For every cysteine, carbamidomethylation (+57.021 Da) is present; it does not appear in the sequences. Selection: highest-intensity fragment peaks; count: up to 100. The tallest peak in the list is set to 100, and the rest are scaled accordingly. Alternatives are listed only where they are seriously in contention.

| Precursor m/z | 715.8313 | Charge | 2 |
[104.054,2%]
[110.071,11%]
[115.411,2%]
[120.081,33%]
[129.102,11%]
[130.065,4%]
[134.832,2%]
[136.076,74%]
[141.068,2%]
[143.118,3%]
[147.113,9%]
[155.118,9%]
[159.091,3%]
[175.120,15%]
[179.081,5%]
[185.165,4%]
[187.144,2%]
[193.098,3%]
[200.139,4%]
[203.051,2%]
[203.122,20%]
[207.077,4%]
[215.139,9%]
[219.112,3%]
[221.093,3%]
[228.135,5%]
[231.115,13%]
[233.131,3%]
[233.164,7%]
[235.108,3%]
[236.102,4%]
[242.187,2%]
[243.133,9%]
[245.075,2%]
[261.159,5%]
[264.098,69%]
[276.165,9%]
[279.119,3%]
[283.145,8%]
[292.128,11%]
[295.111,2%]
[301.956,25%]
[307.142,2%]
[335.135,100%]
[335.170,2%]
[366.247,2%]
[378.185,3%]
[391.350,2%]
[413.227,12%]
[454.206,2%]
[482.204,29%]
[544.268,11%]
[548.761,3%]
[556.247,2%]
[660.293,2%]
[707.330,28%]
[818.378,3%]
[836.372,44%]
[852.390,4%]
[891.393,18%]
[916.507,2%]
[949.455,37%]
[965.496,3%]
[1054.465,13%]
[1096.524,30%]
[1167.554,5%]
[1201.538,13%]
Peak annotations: 335.135 b3; 136.076 immonium Y; 264.098 b2; 836.372 y6; 949.455 y7; 120.081 immonium F; 1096.524 y8; 482.204 b4; 707.330 y5; 175.120 y1; 413.227 y3; 110.071 immonium H; 544.268 y4; 243.133 int IE; 276.165 y2; 215.139 int IE-CO; 233.164 int FI-CO; 1167.554 y9; 261.159 int FI; 236.102 a2; 235.108 int YA; 219.112 int AF; 548.761 y8++; 454.206 a4; 104.054 immonium M; 295.111 int YM; 307.142 a3
Rank 1: (+43.01)-GYAFIEYMHTR
Match probability: 85%
Mods: carbamylation on the N-terminus
Error: +2.2 ppm
Explained intensity: 70%
Bond coverage: 9 of 10
Order not fixed by the main ion series: G1-Y2

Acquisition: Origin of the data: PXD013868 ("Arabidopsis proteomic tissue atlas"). The sample analysed here came from Arabidopsis thaliana. Conditions of this sample: strain: Columbia-0; genotype: wild type. Proteins were subjected to digestion with trypsin. The fragmentation method was HCD, and the measurements were made on Q Exactive HF.